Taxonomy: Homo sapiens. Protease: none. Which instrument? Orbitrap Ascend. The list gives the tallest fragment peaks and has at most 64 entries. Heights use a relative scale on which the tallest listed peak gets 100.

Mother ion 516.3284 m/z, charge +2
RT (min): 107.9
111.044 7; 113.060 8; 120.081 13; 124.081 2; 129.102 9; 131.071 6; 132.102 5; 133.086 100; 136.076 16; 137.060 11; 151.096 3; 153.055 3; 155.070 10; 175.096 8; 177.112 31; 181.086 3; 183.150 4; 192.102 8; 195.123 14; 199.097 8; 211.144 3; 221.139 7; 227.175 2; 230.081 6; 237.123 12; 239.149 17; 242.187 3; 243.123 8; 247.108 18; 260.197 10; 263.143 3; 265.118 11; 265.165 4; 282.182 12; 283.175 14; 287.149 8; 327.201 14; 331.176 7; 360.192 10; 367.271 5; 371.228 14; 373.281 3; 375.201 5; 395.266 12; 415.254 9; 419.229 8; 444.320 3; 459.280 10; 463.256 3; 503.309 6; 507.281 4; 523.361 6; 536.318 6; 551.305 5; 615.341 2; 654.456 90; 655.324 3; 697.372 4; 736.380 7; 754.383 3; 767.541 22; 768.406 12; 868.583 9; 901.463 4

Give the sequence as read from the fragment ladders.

The precursor appears at m/z 516.3284 with charge 2+; its neutral mass is 1030.642 Da.

y-ion ladder, read starting at the C-terminus, from H2O plus a proton (19.018):
y1 132.102: +113.084 = L/I
y2 260.197: +128.095 = K
y3 373.281: +113.084 = L/I
y4 444.320: +71.039 = A
y6 654.456: +210.136 = possibly L/I + P
y7 767.541: +113.085 = L/I
y8 868.583: +101.042 = T
Interval from the last y ion to the full peptide (MH+): 163.07 = Y

What the steps support is YTL(210.136 Da)ALKL; they leave the rest open. Read L as L or I.

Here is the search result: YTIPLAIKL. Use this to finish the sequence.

210.136 = PL (calculated 210.137)
Total: 1030.643 Da calculated, 1030.642 Da from the precursor.

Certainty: secure
Identified fragments: {"y1": 132.102, "y2": 260.197, "y3": 373.281, "y4": 444.320, "y6": 654.456, "y7": 767.541, "y8": 868.583, "b2": 265.118, "y2-H2O": 242.187, "b2-H2O": 247.108, "b3-H2O": 360.192, "a2": 237.123, "internal PLA": 282.182, "internal IPLA": 395.266, "internal PLAIK": 523.361, "Y immonium": 136.076}